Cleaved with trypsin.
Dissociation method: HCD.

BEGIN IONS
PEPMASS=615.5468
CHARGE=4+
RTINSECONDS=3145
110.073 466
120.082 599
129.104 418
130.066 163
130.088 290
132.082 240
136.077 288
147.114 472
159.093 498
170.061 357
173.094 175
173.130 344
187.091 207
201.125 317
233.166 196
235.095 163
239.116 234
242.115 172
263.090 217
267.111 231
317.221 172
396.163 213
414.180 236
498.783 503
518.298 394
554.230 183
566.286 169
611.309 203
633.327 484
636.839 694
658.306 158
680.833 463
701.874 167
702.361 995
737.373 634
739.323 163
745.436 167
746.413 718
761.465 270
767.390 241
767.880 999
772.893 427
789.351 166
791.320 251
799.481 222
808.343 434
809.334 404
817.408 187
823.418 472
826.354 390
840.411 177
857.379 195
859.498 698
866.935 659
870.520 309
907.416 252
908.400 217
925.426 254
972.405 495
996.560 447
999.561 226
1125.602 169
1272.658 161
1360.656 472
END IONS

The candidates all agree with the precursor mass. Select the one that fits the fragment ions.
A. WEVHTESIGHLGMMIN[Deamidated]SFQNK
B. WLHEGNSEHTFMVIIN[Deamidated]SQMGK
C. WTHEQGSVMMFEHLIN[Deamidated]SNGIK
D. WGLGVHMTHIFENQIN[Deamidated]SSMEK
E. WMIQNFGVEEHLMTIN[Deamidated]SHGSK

Selected: C, WTHEQGSVMMFEHLIN[Deamidated]SNGIK. Matched ions (b and y): 1 for A, 1 for B, 18 for C, 2 for D and 1 for E.

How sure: high
Alternatives: WTHEQGSVMMFEHLINSN[Deamidated]GIK - very low
Identified fragments (top candidate): 110.07 -> imm(H), 120.08 -> imm(F), 129.10 -> y_1-H2O, 130.09 -> y_1-NH3, 147.11 -> y_1, 159.09 -> imm(W), 235.10 -> int MM-CO, 239.12 -> int TH, 263.09 -> int MM, 267.11 -> int HE, 317.22 -> y_3, 414.18 -> int FEH, 498.78 -> y_9++, 518.30 -> y_5, 633.33 -> y_6, 636.84 -> y_11++, 702.36 -> y_12++, 739.32 -> b_6, 746.41 -> y_7, 767.88 -> y_13++, 808.34 -> b_7-H2O, 809.33 -> b_7-NH3, 817.41 -> y_14++, 826.35 -> b_7, 857.38 -> b_14++, 859.50 -> y_8, 907.42 -> b_8-H2O, 908.40 -> b_8-NH3, 925.43 -> b_8, 996.56 -> y_9, 1125.60 -> y_10, 1272.66 -> y_11